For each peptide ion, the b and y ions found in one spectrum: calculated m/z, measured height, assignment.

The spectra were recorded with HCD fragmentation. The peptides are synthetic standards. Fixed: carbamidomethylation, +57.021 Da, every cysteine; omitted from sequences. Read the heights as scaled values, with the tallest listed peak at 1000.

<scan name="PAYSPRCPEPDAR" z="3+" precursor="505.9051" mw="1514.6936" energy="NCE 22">
<mz>169.0972 246.1561 332.1605 419.1925 458.2358 529.7398 549.2615 592.7775 635.7797 674.3091 709.8277</mz>
<intensity>210 390 50 40 60 110 140 190 510 1000 550</intensity>
<label>"b2+" "y2+" "b3+" "b4+" "y4+" "b9++" "y9++" "y10++" "b11++" "y11++" "y12++"</label>
</scan>

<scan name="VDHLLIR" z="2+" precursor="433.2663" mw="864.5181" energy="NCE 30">
<mz>175.1190 215.1026 288.2030 326.2187 352.1616 383.7321 401.2871 465.2456 514.3712 578.3297 651.4301 766.4570</mz>
<intensity>490 40 270 1000 340 510 590 100 560 90 360 270</intensity>
<label>"y1+" "b2+" "y2+" "y5++" "b3+" "y6++" "y3+" "b4+" "y4+" "b5+" "y5+" "y6+"</label>
</scan>

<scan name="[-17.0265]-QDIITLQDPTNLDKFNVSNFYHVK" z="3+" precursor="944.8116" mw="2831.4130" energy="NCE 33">
<mz>147.1128 227.0663 246.1812 340.1503 383.2401 453.2344 546.3035 554.2820 667.3661 691.8644 693.3719 807.4148 862.9414 863.4384 894.4468 913.4652 961.9916 993.5153 1019.5051 1083.5343 1107.5582 1108.5521 1190.6002 1254.6266 1382.7216 1497.7485 1610.8325 1725.8694</mz>
<intensity>130 70 140 480 630 570 240 910 50 80 150 150 90 140 460 110 1000 180 240 140 300 290 210 290 160 160 40 50</intensity>
<label>"y1+" "b2+" "y2+" "b3+" "y3+" "b4+" "y4+" "b5+" "b6+" "y11++" "y5+" "y6+" "y14++" "b15++" "y7+" "y15++" "y16++" "y8+" "y17++" "y18++" "y9+" "b10+" "y20++" "y10+" "y11+" "y12+" "y13+" "b15+"</label>
</scan>

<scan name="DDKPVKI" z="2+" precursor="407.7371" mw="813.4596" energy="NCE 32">
<mz>132.1019 228.6627 231.0612 260.1969 292.7101 342.1898 350.2236 359.1561 359.2653 456.2089 456.3181 555.2773 584.4130 683.3723 699.4399</mz>
<intensity>830 20 170 930 310 20 480 140 90 150 1000 500 200 210 50</intensity>
<label>"y1+" "y4++" "b2+" "y2+" "y5++" "b6++" "y6++" "b3+" "y3+" "b4+" "y4+" "b5+" "y5+" "b6+" "y6+"</label>
</scan>

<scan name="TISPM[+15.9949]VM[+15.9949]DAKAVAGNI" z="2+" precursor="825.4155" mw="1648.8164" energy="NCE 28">
<mz>132.1019 215.1390 246.1448 302.1711 303.1663 374.2034 473.2718 544.3090 546.2592 589.2832 626.3073 638.8174 645.3276 672.4039 674.8336 718.3496 743.4410 858.4680 978.4271 1005.5034 1104.5718 1177.5592 1251.6072 1276.6276 1348.6599 1435.6920</mz>
<intensity>24 298 167 155 107 167 48 36 48 36 24 24 36 71 1000 322 83 71 24 119 83 36 24 48 131 36</intensity>
<label>"y1+" "b2+" "y2+" "b3+" "y3+" "y4+" "y5+" "y6+" "b5+" "b11++" "y12++" "b12++" "b6+" "y7+" "y13++" "y14++" "y8+" "y9+" "b9+" "y10+" "y11+" "b11+" "y12+" "b12+" "y13+" "y14+"</label>
</scan>

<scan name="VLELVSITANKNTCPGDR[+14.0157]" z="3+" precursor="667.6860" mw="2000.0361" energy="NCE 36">
<mz>189.1346 213.1598 342.2024 361.1830 455.2864 458.2358 481.2296 538.2511 573.7697 618.2664 624.2935 680.8355 719.3141 724.3516 773.8857 830.4278 833.3571 894.9491 951.4911 961.4520 1075.4949 1146.5320 1247.5797 1360.6638 1447.6958</mz>
<intensity>540 1000 640 60 180 580 90 130 100 220 360 180 390 490 250 190 750 170 20 220 340 310 380 60 90</intensity>
<label>"y1+" "b2+" "b3+" "y3+" "b4+" "y4+" "y8++" "y9++" "y10++" "y5+" "y11++" "y12++" "y6+" "y13++" "y14++" "y15++" "y7+" "y16++" "y17++" "y8+" "y9+" "y10+" "y11+" "y12+" "y13+"</label>
</scan>

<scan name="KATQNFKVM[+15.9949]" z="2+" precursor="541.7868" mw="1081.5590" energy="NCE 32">
<mz>166.0532 200.1394 265.1216 301.1870 393.2166 429.2456 459.2638 540.2850 543.2885 654.3279 690.3569 782.3865 818.4519 883.4342 917.5203 954.4713</mz>
<intensity>1000 243 414 71 257 29 200 186 43 257 229 143 314 429 129 314</intensity>
<label>"y1+" "b2+" "y2+" "b3+" "y3+" "b4+" "b8++" "y4+" "b5+" "y5+" "b6+" "y6+" "b7+" "y7+" "b8+" "y8+"</label>
</scan>